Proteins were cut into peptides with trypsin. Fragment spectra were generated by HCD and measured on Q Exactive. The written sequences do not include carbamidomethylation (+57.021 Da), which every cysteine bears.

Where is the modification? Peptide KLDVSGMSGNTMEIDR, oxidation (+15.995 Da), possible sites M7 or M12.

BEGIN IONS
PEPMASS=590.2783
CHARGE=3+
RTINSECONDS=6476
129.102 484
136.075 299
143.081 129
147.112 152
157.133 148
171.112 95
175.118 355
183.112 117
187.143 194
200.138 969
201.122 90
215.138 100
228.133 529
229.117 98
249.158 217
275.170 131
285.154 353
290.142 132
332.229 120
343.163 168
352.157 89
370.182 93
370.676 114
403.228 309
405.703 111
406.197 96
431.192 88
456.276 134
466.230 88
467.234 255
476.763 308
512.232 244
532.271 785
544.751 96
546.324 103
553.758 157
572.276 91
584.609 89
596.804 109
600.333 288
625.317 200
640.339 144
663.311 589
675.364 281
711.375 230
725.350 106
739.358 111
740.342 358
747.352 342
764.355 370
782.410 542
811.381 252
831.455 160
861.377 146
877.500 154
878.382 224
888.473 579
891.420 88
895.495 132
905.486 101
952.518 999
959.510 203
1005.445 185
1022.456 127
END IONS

The site is M7: KLDVSGM(ox)SGNTMEIDR. Modification at M7 explains b(11)++ at 553.758, y(5) at 663.311 and y(6) at 764.355; modification at M12 does not.

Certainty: confident, 99%
Marked peaks: 175.12 -> y(1), 290.14 -> y(2), 403.23 -> y(3), 431.19 -> y(7)-NH3++, 456.28 -> b(4), 532.27 -> y(4), 544.75 -> b(11)-H2O++, 553.76 -> b(11)++, 600.33 -> b(6), 663.31 -> y(5), 740.34 -> b(14)++, 764.36 -> y(6), 861.38 -> y(7)-NH3, 891.42 -> b(9), 1022.46 -> y(9)